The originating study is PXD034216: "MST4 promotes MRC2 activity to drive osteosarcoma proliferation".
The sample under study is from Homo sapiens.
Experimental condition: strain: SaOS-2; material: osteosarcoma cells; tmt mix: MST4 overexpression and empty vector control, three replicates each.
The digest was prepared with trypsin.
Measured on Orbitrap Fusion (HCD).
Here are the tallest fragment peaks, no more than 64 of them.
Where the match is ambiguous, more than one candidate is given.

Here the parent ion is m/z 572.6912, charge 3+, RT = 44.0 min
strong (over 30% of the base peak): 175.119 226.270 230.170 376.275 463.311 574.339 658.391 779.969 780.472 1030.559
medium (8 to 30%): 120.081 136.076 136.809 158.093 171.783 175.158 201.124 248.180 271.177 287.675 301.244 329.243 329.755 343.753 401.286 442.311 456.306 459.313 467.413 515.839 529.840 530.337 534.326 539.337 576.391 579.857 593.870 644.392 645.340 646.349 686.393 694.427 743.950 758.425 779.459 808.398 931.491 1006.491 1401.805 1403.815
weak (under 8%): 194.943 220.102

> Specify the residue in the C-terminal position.
R, arginine.

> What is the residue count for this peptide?
It contains 10 residues.

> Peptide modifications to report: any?
Yes. Modification(s): a TMT 6/10/11-plex tag on the N-terminus and a TMT 6/10/11-plex tag on K2.

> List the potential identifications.
#1 [TMT6plex]-VK[TMT6plex]PQFQEILR [99%]

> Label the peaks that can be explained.
y1 (175.119), y3 (401.286), y4 (530.337), y5 (658.391), y8 (1030.559), y9++ (694.427), b1 (329.243), b2++ (343.753), b4++ (456.306), b5++ (529.840), b6++ (593.870), y1-NH3 (158.093), y2-NH3 (271.177), a1 (301.244), imm F (120.081), tag ion (230.170)

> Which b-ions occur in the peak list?
b1, b2, b4, b5 and b6.